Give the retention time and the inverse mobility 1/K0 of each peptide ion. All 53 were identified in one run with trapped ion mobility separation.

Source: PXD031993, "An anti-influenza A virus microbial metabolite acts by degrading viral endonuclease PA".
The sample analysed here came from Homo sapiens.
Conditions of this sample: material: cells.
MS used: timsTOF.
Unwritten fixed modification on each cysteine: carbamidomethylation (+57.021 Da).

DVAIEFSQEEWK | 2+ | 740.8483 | 58.2 min | 1.022
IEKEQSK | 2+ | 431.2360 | 1.5 min | 0.768
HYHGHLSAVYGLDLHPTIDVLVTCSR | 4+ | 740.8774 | 59.6 min | 1.003
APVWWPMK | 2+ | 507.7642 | 65.0 min | 0.821
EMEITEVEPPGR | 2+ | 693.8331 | 40.0 min | 0.972
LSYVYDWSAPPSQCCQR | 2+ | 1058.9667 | 53.3 min | 1.201
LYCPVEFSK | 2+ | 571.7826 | 40.3 min | 0.902
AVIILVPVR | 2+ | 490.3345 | 62.7 min | 0.847
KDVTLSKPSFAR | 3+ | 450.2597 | 19.8 min | 0.796
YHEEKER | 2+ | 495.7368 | 2.2 min | 0.838
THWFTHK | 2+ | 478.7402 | 9.8 min | 0.798
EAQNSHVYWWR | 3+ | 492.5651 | 38.7 min | 0.831
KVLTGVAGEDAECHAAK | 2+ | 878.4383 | 11.5 min | 1.109
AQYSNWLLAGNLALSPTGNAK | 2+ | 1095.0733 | 77.8 min | 1.235
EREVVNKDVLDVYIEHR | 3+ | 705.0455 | 42.2 min | 0.936
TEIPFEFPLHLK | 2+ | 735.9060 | 75.8 min | 1.039
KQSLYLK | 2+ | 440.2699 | 12.2 min | 0.821
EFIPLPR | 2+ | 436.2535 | 51.1 min | 0.795
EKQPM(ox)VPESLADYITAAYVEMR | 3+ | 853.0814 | 83.4 min | 0.991
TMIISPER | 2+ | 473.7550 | 28.6 min | 0.807
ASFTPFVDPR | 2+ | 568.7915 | 50.9 min | 0.912
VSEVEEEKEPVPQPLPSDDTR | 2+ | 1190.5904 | 33.1 min | 1.284
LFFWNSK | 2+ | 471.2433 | 62.3 min | 0.812
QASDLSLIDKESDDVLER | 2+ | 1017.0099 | 52.0 min | 1.212
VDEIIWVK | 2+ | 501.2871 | 52.4 min | 0.851
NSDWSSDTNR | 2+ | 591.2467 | 10.5 min | 0.892
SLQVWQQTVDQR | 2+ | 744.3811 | 42.8 min | 1.029
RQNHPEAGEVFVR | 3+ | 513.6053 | 15.1 min | 0.872
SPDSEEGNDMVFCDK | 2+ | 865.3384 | 31.9 min | 1.061
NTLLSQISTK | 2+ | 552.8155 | 39.1 min | 0.897
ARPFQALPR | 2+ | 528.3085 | 23.0 min | 0.880
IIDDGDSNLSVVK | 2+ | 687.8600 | 35.7 min | 0.977
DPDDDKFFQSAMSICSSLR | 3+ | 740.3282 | 72.4 min | 0.910
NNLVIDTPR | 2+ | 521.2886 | 30.1 min | 0.887
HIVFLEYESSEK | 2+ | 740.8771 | 42.7 min | 1.039
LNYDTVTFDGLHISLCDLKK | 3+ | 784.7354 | 71.4 min | 1.039
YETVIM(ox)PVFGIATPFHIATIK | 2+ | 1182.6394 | 82.5 min | 1.314
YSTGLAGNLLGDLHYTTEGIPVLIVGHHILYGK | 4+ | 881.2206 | 85.6 min | 0.992
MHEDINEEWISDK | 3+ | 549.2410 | 36.6 min | 0.787
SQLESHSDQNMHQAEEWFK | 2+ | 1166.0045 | 37.1 min | 1.237
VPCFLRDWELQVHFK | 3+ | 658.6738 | 70.9 min | 0.911
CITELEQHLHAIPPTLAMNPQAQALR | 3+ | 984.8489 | 64.5 min | 1.084
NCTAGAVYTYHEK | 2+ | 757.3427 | 14.6 min | 1.065
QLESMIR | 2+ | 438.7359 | 26.2 min | 0.818
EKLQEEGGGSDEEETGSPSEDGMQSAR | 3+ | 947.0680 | 16.5 min | 0.978
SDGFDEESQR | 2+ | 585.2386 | 11.1 min | 0.887
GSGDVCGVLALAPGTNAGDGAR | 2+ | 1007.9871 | 53.8 min | 1.174
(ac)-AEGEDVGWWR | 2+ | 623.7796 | 65.4 min | 0.945
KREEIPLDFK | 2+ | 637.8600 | 30.1 min | 0.957
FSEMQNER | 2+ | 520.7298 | 11.2 min | 0.860
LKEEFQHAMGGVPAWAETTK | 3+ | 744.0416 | 45.2 min | 0.922
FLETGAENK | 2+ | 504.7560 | 20.7 min | 0.840
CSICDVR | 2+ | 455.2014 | 14.1 min | 0.817